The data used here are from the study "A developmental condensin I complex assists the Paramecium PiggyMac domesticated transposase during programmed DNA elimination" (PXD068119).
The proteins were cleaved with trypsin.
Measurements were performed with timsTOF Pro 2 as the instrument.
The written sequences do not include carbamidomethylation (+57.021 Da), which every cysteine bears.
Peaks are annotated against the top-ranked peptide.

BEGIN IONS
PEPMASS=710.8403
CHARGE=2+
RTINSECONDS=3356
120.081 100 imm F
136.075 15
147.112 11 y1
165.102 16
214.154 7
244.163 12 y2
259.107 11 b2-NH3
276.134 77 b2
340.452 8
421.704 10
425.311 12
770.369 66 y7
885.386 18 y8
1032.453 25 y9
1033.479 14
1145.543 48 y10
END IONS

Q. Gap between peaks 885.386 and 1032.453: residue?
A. The residue matching the gap of 147.067 is phenylalanine (F), residue mass 147.068.

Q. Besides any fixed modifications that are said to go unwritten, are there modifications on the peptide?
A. Nope.

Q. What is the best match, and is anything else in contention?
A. FQIFDPNGEEPK (0.99)

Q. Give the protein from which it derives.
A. Ubiquitin-like 1-activating enzyme E1A (GSPATT00020715001, A0DVJ5), residues 166 to 177.

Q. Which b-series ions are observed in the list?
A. b2.

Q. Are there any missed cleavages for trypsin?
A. Zero.